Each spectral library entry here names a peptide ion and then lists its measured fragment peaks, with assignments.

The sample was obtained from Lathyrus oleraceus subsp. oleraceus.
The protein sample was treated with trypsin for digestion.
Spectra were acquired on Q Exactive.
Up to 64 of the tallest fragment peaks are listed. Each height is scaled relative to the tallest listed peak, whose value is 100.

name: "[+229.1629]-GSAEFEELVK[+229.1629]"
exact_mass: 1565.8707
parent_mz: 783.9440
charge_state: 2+
mass_to_charge: [253.248,255.251,1566.878,257.262,979.457,230.170,574.304,376.276,850.414,259.267,1092.541,1411.760,721.372,475.345,588.428,445.261,374.224,951.461,546.309,1191.611,1409.757,822.419,717.470,287.192,346.229,693.375,417.266,993.584,1064.543,186.153,846.512,173.150,406.161,1394.738,1548.865,259.197,1337.722,188.160,277.118,1193.660,961.448,120.081,1122.632,259.093,443.306,1408.757,1209.622,309.245,1163.615,1393.748,229.166,828.503,978.456,249.123,699.458]
int: [100,71,41,37,35,33,25,24,21,20,19,18,12,11,10,10,10,9,9,8,8,7,7,7,6,6,6,6,5,4,4,4,3,3,3,3,2,2,2,2,2,2,2,2,1,1,1,1,1,1,1,1,1,1,1]
assignment: [null,null,"prec",null,"b(7)","intact tag","b(4)","y(1)","b(6)",null,"b(8)",null,"b(5)","y(2)","y(3)","b(3)","b(2)","a(7)","a(4)","b(9)",null,"a(6)","y(4)","b(1)","a(2)","a(5)","a(3)","y(6)","a(8)",null,"y(5)",null,"internal EFE",null,null,"a(1)",null,null,null,"y(8)","b(7)-H2O","imm. F","y(7)",null,null,null,null,null,"a(9)",null,null,"y(5)-H2O",null,null,"y(4)-H2O"]
Reliability: 99%

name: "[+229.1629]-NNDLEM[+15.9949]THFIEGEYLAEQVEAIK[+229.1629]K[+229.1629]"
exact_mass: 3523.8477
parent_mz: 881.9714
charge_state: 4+
mass_to_charge: [110.072,573.283,253.248,255.256,257.262,815.410,259.268,230.170,686.367,917.654,1136.559,1473.908,1172.557,999.496,733.534,1200.550,898.448,1283.622,1046.697,1145.767,1347.620,1319.627,376.275,1063.493,1108.559,1255.629,136.075,1775.809,1273.822,1586.989,962.445,981.483,1154.546,1402.863,846.616,1711.812,2064.155,1118.543,1045.482,1936.118,1396.703,211.119,257.139,1182.528,120.081,316.114,1525.742,1750.051,1938.883,350.135,1128.532,285.135,787.415,1460.700,1589.750,1255.805,955.466,971.498,1064.529,458.256,2177.246,344.212,658.372,523.853]
int: [100,78,77,77,70,59,55,48,46,45,43,40,40,40,33,31,30,29,29,28,27,27,26,26,25,24,24,24,23,22,21,21,21,19,19,17,17,16,14,13,13,13,12,12,11,10,10,10,10,9,9,9,9,8,8,8,7,7,7,7,7,6,6,6]
assignment: ["imm. H","b(3)",null,null,null,"b(5)",null,"intact tag","b(4)","y(4)","b(8)-CH4SO","y(9)","a(8)","b(7)-CH4SO","y(2)","b(8)","b(6)-CH4SO","b(9)-CH4SO","y(5)","y(6)","b(9)","a(9)","y(1)","b(7)",null,null,"imm. Y","b(13)","y(7)","y(10)","b(6)",null,null,"y(8)","y(3)","b(13)-CH4SO",null,null,"b(7)-H2O","y(13)","b(10)-CH4SO",null,"internal HF-CO",null,"imm. F","internal EGE","b(11)-CH4SO","y(11)","b(14)","internal GEY",null,"internal HF","a(5)","b(10)","b(11)","y(7)-H2O",null,null,null,"b(2)",null,"b(1)","a(4)","y(5)^2+"]
Reliability: 99%

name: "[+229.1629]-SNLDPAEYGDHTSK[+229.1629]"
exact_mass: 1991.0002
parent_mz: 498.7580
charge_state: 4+
mass_to_charge: [431.245,659.356,253.245,564.355,463.308,255.250,544.329,110.072,230.170,516.334,683.402,701.414,257.264,403.250,317.202,873.461,376.275,169.097,141.102,1036.525,259.266,298.140,855.454,1018.520,136.076,1129.549,1147.558,1236.604,413.234,837.440,1218.593,289.207,574.334,292.104,445.182,265.118,201.087,247.108,253.093,1165.569,798.429,633.251,310.115,556.214,336.118,173.150,587.371,275.102,239.114,1333.658,816.442,1000.520,546.342,1111.536,173.092,430.241,311.146,574.226,299.191,449.188,1200.592,520.329,673.256,642.328]
int: [100,59,50,49,46,35,33,28,28,24,23,22,22,21,21,18,18,17,16,14,13,12,12,11,11,9,8,7,7,6,5,5,5,5,4,4,4,4,4,4,4,4,4,4,4,4,3,3,3,3,3,3,3,3,3,2,2,2,2,2,2,2,2,2]
assignment: ["b(2)","b(4)",null,"y(3)","y(2)",null,"b(3)","imm. H","intact tag","a(3)","y(4)-H2O","y(4)",null,"a(2)","b(1)","y(6)","y(1)","internal PA","internal PA-CO","y(7)",null,"internal PAE","y(6)-H2O","y(7)-H2O","imm. Y",null,"y(8)-H2O","y(9)","b(2)-H2O",null,"y(9)-H2O","a(1)",null,null,null,null,"internal AE",null,"internal DH","y(8)","y(5)-H2O","internal PAEYGD","internal GDH",null,"internal YGD",null,null,null,"internal HT","y(10)","y(5)",null,"y(3)-H2O",null,"internal AE-CO",null,null,null,null,null,null,null,null,"b(4)-NH3"]
Reliability: 99%